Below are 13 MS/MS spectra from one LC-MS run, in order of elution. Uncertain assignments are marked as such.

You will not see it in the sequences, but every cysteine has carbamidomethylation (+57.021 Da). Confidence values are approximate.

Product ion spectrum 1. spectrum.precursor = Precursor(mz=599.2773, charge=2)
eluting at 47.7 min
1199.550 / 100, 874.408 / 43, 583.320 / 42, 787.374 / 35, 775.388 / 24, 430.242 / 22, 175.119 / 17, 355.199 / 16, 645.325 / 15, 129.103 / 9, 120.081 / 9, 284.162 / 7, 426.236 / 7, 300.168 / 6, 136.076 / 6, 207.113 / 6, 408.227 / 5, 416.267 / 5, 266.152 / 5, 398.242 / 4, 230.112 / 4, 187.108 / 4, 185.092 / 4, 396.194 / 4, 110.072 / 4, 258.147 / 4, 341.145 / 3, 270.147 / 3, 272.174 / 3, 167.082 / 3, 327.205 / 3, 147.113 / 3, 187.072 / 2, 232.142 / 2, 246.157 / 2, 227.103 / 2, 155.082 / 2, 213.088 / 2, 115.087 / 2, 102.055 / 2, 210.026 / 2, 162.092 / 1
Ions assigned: none made
Matches: no peptide assigned

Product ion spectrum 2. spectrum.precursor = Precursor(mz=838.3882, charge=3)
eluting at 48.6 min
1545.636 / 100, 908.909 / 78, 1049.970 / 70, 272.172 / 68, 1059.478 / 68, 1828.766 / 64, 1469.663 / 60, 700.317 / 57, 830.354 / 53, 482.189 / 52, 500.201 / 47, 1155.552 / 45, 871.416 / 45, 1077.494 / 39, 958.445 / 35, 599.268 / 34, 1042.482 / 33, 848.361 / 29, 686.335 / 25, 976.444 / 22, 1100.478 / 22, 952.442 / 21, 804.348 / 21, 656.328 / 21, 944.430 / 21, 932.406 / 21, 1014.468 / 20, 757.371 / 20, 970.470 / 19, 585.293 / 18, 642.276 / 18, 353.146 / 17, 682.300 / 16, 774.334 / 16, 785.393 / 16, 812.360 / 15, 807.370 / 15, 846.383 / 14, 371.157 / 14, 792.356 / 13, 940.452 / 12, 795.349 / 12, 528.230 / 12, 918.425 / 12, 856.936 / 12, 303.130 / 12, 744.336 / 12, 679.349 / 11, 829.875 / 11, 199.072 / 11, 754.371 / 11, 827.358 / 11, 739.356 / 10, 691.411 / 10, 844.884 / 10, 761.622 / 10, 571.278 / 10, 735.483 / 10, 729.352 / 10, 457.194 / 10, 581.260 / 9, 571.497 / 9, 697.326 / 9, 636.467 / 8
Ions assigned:
272.17: y2
804.35: y8
932.41: y10
908.91: y18^2+
944.43: y19^2+
1049.97: y21^2+
1100.48: y22^2+
1042.48: y11-H2O
679.35: b7-H2O
846.38: b17-H2O^2+
Matches: {"ELATPNAPQEGSEEKGAASDGSDPR": "90%"}

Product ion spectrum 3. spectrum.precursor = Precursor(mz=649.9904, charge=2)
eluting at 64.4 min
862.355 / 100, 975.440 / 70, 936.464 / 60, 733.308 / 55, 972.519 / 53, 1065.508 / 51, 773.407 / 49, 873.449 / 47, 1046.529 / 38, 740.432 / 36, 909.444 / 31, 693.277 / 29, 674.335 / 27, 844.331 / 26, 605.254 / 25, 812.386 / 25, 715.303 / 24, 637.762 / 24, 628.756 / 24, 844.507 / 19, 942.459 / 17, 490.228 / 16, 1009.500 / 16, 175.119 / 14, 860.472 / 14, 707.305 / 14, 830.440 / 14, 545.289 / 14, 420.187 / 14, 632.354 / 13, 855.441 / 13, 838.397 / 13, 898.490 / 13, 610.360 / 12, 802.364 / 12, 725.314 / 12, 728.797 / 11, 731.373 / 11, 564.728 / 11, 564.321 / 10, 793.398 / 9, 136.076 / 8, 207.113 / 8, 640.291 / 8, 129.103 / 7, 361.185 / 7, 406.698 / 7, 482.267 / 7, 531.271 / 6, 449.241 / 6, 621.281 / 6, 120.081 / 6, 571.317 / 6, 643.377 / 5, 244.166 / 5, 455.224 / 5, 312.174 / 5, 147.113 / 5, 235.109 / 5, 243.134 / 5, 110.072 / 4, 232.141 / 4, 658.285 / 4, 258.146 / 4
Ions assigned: none made
Matches: not identified

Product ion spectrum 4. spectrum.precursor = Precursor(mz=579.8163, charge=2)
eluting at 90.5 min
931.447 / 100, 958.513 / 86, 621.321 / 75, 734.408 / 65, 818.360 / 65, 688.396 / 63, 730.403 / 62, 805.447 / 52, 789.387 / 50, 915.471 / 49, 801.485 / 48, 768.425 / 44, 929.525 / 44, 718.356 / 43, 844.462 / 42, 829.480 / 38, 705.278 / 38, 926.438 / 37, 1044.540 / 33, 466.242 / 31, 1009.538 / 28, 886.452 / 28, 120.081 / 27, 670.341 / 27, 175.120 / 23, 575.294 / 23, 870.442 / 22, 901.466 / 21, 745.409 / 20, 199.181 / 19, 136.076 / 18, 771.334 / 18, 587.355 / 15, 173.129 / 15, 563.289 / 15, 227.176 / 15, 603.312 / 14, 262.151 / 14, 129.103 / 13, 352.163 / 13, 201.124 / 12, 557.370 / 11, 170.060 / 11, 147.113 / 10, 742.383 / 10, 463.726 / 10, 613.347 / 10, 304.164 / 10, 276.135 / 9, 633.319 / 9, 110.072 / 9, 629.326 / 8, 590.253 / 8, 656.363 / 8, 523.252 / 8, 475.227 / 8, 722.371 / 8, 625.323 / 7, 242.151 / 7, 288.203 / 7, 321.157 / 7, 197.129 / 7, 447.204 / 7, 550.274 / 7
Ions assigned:
175.12: y1
730.40: y5
958.51: y7
201.12: b2
173.13: a2
Matches: {"TVEVWQLQR": "65%"}

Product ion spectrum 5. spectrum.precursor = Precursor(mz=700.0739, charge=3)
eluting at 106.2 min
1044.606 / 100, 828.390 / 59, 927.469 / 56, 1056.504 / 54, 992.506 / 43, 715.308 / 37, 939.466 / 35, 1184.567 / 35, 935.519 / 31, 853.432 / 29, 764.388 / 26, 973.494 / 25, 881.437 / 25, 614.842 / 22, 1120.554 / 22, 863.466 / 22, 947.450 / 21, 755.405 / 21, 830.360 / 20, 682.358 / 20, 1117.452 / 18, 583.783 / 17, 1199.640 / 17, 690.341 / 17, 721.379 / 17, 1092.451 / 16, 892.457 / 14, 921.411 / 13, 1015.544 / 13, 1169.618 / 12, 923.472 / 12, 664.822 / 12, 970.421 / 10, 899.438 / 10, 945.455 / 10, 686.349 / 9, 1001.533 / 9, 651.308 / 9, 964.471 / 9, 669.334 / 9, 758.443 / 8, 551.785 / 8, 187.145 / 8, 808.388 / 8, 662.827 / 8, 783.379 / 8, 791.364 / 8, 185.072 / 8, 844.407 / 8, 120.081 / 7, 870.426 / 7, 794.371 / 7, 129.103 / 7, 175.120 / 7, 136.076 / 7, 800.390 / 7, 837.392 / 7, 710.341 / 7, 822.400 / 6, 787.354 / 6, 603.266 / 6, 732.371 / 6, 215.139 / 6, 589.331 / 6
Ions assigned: none made
Matches: none found

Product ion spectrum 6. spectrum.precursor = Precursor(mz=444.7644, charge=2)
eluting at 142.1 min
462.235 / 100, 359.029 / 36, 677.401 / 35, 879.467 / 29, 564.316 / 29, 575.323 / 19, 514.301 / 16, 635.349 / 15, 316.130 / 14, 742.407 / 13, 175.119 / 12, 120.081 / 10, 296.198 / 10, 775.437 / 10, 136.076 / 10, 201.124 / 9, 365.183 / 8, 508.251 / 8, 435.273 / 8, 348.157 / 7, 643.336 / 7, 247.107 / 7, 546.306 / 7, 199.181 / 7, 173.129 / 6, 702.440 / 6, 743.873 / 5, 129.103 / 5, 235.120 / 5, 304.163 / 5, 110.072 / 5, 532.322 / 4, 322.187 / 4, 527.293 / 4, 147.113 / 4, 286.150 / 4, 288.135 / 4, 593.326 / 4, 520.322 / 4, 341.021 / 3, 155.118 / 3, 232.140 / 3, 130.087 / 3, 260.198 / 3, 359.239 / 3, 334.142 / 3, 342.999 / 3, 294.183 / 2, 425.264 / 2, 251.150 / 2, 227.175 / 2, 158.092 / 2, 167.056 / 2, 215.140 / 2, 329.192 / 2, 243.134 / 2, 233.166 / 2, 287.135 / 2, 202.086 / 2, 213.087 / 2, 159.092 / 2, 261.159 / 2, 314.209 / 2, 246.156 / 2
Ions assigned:
147.11: y1
462.24: y5
575.32: y6
775.44: y8
201.12: b2
314.21: b3
742.41: b8
129.10: y1-H2O
130.09: y1-NH3
296.20: b3-H2O
173.13: a2
Matches: {"LSLLGSNGK": "60%"}

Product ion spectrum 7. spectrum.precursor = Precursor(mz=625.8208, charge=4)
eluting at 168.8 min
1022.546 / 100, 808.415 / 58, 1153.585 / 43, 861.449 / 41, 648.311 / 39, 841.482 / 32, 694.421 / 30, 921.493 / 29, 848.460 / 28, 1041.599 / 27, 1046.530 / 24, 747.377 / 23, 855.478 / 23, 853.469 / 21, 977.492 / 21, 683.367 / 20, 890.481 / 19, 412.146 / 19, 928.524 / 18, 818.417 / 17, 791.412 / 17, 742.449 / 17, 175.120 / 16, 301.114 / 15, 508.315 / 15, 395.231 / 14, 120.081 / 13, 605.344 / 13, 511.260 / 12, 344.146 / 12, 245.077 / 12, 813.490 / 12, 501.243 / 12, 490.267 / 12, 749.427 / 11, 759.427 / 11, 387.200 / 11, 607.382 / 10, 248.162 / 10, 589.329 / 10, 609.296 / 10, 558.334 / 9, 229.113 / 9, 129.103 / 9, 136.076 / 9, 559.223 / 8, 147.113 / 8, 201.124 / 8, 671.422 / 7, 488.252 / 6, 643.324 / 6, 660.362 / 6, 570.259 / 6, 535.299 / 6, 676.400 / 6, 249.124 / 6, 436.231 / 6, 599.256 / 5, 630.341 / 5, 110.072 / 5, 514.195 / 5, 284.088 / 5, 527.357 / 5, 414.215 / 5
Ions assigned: none made
Matches: unknown
Some peaks fit a peptide that may have been co-isolated: DEVLWGQDANVFNPDR (3+, m/z 625.63): y1 175.12, b2 245.08, b3 344.15, y3 387.20, y4 501.24, y5 648.31, y6 747.38

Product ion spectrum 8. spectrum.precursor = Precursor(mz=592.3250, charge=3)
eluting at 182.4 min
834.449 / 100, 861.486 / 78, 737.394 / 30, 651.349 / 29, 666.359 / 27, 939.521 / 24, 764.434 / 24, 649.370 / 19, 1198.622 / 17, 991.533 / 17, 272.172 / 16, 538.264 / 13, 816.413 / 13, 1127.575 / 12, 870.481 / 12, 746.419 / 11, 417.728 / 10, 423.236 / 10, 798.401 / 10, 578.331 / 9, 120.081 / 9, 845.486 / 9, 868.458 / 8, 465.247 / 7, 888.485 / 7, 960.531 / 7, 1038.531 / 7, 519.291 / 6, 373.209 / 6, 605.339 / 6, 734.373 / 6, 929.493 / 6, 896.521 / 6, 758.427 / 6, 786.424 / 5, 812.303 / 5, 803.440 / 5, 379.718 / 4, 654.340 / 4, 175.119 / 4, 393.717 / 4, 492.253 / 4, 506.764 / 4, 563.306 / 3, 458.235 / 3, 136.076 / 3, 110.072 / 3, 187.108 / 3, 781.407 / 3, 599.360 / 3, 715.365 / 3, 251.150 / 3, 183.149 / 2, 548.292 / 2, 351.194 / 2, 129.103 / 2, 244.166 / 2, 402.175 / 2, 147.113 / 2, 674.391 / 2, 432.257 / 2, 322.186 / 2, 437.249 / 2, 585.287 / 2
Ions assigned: none made
Matches: unknown
Some peaks fit a peptide that may have been co-isolated: DVLHIAHEPLLDTFR (3+, m/z 592.65): y1 175.12, y2 322.19, y3 423.24, b4 465.25, y4 538.26, b5 578.33, b6 649.37, y5 651.35, y6 764.43, b7 786.42, y7 861.49, y10 1198.62

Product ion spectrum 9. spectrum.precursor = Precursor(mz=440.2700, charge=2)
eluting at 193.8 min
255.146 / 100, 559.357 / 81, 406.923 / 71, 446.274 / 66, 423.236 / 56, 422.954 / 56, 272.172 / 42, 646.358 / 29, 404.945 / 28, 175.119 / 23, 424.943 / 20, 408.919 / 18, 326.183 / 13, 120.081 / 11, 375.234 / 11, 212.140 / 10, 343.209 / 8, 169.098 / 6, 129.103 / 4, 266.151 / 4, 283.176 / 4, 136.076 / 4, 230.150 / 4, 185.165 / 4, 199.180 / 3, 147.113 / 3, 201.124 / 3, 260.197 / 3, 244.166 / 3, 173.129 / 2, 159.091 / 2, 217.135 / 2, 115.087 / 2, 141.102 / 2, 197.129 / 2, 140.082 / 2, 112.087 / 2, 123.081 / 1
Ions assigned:
147.11: y1
260.20: y2
446.27: b4
129.10: y1-H2O
169.10: b2-NH3
120.08: immonium F
Matches: {"KGIFSSLK": "30%"}

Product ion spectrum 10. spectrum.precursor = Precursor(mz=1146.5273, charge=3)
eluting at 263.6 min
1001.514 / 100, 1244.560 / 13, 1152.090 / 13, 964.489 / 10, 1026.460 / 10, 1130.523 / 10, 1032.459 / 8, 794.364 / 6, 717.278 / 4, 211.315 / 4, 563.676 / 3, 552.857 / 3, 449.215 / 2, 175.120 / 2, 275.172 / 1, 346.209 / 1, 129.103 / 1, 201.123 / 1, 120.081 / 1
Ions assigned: none made
Matches: not identified

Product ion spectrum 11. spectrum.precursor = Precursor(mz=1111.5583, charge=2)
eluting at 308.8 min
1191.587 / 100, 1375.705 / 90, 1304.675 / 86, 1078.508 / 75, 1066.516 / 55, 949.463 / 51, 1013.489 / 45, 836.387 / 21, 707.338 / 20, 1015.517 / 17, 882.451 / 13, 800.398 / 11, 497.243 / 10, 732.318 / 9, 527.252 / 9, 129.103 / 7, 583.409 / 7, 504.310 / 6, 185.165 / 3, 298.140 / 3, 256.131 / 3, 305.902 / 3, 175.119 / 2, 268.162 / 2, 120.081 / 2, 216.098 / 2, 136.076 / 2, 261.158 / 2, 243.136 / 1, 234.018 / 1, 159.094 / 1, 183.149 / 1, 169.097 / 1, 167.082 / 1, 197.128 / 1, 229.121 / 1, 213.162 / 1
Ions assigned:
261.16: y2
1304.68: y12
1375.71: y13
1078.51: b9
129.10: y1-H2O
Matches: {"RCRISSSACEDLSAALIANK": "30%", "APSQASRRM(ox)LGSYPIPASCR picked at isotope +1": "15%"}

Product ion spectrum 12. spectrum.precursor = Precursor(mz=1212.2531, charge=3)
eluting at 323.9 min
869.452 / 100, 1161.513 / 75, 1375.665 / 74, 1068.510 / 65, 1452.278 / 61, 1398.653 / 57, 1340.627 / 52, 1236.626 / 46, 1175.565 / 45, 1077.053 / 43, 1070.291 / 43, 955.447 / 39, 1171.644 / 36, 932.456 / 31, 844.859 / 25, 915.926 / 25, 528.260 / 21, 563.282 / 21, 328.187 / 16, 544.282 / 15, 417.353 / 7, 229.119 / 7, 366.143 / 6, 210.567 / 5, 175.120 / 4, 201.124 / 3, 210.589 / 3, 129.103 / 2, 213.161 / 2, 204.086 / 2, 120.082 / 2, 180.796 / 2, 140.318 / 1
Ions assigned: none made
Matches: no peptide assigned

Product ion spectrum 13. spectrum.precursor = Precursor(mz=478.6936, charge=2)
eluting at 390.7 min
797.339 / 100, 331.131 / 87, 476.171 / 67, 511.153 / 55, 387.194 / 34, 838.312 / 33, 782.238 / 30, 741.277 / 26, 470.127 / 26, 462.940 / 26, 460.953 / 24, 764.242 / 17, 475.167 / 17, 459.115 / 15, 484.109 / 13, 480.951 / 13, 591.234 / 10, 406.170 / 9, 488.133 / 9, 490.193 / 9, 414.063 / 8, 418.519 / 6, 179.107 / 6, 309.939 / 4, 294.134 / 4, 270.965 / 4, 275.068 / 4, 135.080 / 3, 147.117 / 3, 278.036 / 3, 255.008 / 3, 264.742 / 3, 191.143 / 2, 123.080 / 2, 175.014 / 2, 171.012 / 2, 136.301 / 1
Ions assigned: none made
Matches: unassigned

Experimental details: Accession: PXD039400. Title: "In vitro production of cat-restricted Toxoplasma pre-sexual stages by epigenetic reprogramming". Species listed for the study: Homo sapiens and Toxoplasma gondii RH. Sample details: strain: RH AP2XII-1 mAID / AP2XI-2 mAID; material: infected human foreskin fibroblast cells; genotype: AP2XII-1 and AP2XI-2 conditional double knockdown (auxin-inducible degron); treatment: indole-3-acetic acid (AP2 depletion); time: 48 h; medium: DMEM with 10% fetal bovine serum. Digestion: trypsin. Acquired on Q Exactive HF.